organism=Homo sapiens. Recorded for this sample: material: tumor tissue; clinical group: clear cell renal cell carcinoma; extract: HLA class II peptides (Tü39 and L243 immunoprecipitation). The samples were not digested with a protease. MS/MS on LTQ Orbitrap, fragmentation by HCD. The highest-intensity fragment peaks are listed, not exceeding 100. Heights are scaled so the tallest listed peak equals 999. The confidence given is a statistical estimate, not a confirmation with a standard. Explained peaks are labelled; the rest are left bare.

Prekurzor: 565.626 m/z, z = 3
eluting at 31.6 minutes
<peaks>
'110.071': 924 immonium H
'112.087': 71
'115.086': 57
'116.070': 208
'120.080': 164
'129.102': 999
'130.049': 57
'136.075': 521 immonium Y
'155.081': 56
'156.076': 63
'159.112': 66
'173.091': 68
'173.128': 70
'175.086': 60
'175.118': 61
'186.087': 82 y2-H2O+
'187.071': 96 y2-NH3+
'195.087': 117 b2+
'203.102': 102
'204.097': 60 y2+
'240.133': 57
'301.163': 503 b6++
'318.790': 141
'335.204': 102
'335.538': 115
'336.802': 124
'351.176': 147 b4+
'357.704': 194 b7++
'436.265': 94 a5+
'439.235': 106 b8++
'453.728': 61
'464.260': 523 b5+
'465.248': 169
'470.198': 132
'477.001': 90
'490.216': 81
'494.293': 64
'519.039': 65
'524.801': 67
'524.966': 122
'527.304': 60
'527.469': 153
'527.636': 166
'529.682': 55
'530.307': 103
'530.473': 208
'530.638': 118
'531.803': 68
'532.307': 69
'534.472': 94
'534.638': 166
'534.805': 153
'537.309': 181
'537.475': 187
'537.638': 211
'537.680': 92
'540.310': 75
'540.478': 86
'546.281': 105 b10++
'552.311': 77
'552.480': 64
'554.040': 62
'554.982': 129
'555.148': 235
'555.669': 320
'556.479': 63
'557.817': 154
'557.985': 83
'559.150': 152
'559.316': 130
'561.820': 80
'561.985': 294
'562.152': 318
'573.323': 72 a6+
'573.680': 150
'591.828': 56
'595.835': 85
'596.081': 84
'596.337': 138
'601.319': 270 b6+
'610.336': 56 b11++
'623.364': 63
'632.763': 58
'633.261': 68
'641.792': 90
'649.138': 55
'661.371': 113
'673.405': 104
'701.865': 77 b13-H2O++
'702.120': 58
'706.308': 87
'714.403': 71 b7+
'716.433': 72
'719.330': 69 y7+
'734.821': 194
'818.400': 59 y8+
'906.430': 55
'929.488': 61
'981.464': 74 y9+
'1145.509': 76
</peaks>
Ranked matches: {"HGGVIHIYVDKNSAQG": 0.99}
Monoisotopic mass: 1693.8536 Da | Protein: RNA-binding protein 39 (RBM39, Q14498) | Location: 457-472 | Protein's organism: Homo sapiens